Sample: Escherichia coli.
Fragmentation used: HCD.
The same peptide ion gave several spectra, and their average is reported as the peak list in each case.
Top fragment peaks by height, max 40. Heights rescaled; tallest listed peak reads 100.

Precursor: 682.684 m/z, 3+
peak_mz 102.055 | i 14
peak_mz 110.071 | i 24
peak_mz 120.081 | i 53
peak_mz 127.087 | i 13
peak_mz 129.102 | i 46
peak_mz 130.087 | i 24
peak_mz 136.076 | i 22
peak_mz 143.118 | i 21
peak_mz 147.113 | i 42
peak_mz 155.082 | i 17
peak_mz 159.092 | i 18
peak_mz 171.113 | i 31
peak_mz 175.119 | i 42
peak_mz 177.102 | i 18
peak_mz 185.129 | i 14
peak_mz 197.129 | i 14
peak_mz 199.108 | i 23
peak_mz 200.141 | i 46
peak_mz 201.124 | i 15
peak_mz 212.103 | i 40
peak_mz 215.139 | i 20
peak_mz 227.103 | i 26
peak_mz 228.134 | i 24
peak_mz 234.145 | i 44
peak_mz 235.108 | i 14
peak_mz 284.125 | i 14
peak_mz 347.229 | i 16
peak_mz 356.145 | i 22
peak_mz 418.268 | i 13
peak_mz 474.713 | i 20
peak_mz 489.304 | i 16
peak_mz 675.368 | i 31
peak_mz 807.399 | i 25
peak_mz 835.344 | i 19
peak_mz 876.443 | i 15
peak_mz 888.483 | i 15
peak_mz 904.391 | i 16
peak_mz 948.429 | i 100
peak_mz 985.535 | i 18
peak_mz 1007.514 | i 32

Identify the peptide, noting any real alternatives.
LGPEEITADIPNVGEAALSK and a sodium ion in place of a proton (+21.982 Da), position not fixed by the fragments (very strong)

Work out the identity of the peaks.
147.113 is y1, 234.145 is y2, 347.229 is y3, 418.268 is y4, 489.304 is y5, 675.368 is y7, 888.483 is y9, 985.535 is y10, 171.113 is b2, 948.429 is b9, 129.102 is y1-H2O, 130.087 is y1-NH3, 201.124 is y4-NH3²⁺, 143.118 is a2, 284.125 is internal GPE, 356.145 is internal PEE, 102.055 is imm. E

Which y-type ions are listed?
y1, y2, y3, y4, y5, y7, y9 and y10.